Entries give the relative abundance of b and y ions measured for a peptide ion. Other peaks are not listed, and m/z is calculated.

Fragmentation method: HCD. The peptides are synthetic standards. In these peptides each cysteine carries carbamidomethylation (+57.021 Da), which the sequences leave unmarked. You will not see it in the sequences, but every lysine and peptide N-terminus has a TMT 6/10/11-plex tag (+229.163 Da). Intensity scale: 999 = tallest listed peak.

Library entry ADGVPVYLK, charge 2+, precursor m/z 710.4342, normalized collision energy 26
301.207	70	b1
376.276	190	y1
416.234	440	b2
473.256	80	b3
489.360	70	y2
572.324	849	b4
652.423	130	y3
768.445	90	b6
848.544	999	y5
931.509	80	b7
1004.634	350	y7
1044.593	90	b8
1119.661	60	y8

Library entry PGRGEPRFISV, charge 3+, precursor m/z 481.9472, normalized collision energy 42
118.086	368	y1
205.118	526	y2
270.676	26	b3++
299.187	131	b4++
363.708	999	b5++
412.235	237	b6++
490.285	105	b7++
563.820	26	b8++
597.367	53	b4
620.362	131	b9++
621.372	53	y5
718.425	447	y6
726.410	105	b5
823.462	53	b6

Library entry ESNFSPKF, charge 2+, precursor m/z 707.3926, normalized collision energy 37
359.213	160	b1
446.245	240	b2
523.344	70	y2
560.288	410	b3
620.397	999	y3
624.853	200	b7++
794.388	619	b5
854.497	140	y5
968.540	60	y6
1055.572	140	y7